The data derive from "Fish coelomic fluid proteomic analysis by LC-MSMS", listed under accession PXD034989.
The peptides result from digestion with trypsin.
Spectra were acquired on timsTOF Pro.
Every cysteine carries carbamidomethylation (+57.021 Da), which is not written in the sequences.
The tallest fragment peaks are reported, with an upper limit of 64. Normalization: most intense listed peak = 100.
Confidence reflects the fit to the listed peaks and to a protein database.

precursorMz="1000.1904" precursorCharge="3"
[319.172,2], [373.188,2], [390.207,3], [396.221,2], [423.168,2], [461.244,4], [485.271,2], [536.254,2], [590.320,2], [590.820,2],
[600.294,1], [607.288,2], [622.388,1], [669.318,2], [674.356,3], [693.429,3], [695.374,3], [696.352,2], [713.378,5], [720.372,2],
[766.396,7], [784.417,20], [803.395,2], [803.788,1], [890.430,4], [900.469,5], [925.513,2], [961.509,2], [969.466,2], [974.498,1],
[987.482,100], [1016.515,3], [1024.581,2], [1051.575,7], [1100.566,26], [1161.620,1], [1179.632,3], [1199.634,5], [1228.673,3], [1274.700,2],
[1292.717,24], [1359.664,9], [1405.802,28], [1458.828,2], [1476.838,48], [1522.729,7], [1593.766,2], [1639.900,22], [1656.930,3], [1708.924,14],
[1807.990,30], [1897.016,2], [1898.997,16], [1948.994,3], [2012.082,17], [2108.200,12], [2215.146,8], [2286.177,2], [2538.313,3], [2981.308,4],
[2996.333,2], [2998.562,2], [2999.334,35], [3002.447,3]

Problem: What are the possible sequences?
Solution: {"QSIGVDLAPAVQILAYCVLPSENVAAGSR": "99%"}

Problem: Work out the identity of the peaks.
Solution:
ion	m/z
y10	987.482
b15	1476.838
b14	1405.802
y11	1100.566
b13	1292.717
b16	1639.900
b8	784.417
b19	2012.082
b18	1898.997
y13	1359.664
y21	2215.146
b11	1051.575
y14	1522.729
b7	713.378
y12	1199.634
y9	890.430
y5	461.244
b12	1179.632
y7	674.356
b24	2538.313
b7-H2O	695.374
y4	390.207
b13-H2O	1274.700
p	2998.562
b15-H2O	1458.828
y10-H2O	969.466
y22	2286.177
YCVL internal	536.254
PAVQ internal	396.221
YCV internal	423.168
y15	1593.766
b5	485.271
y8	803.395
b7-NH3	696.352
CVL internal	373.188
y3	319.172
y18++	974.498
b6	600.294
b12-H2O	1161.620
PAVQIL internal	622.388

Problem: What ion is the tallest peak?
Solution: m/z 987.482 is assigned as y10, that is, the last 10 residues (PSENVAAGSR), charge 1+.

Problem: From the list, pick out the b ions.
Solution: b5, b6, b7, b8, b11, b12, b13, b14, b15, b16, b18, b19 and b24.

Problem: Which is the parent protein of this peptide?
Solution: Alpha-2-macroglobulin-like (LOC109096700, A0A9Q9X6C2, Cyprinus carpio), residues 532 to 560 (other genes whose proteins hold it: 6).

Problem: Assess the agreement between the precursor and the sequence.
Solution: Taking 1000.1937 as the calculated m/z, the error equals -3.3 ppm.